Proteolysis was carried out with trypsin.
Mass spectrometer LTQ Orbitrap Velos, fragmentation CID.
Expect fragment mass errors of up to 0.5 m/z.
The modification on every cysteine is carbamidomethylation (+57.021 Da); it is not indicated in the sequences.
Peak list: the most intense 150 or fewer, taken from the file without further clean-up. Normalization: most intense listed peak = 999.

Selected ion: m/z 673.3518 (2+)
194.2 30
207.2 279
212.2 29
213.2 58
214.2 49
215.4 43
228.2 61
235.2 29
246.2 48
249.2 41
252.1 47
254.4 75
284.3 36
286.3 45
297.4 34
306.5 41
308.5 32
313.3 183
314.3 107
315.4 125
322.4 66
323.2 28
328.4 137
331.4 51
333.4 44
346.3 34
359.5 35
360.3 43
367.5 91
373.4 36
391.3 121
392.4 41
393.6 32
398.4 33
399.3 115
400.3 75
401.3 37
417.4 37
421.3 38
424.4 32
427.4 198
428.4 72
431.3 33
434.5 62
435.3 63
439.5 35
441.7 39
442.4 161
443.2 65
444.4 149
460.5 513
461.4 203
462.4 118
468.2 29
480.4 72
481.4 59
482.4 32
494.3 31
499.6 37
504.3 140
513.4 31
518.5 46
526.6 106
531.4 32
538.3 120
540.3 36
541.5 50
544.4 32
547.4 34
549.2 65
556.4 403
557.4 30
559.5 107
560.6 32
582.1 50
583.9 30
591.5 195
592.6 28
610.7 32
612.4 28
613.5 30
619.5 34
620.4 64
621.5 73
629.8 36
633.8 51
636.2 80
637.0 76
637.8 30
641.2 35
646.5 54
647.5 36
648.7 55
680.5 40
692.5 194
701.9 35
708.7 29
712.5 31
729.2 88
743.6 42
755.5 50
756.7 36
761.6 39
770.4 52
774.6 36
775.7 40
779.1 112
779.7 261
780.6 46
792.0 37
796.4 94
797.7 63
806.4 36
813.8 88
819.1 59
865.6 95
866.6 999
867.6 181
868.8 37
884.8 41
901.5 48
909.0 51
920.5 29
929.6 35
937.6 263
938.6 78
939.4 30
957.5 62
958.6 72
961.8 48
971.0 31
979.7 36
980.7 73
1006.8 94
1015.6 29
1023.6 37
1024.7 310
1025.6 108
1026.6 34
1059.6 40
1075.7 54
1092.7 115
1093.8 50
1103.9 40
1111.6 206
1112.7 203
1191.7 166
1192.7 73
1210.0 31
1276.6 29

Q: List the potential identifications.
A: SFSSASSTSHLVK[Label:13C(6)15N(2)]
Assignment confidence: almost certain
Competing matches: nothing close

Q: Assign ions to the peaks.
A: 866.6: y8, 460.5: y9-H2O++, 556.4: y11++, 1024.7: y10, 207.2: a2, 937.6: y9, 779.7: y7, 1111.6: y11, 591.5: y5, 692.5: y6, 867.6: y8 isotope, 1191.7: b12, 504.3: y4, 391.3: b4-H2O, 1092.7: b11, 1025.6: y10 isotope, 367.5: y3, 938.6: y9 isotope, 254.4: y2, 1192.7: b12 isotope, 480.4: b5, 322.4: b3, 755.5: b8, 780.6: y7 isotope, 392.4: b4-H2O isotope, 979.7: b10, 235.2: b2, 592.6: y5 isotope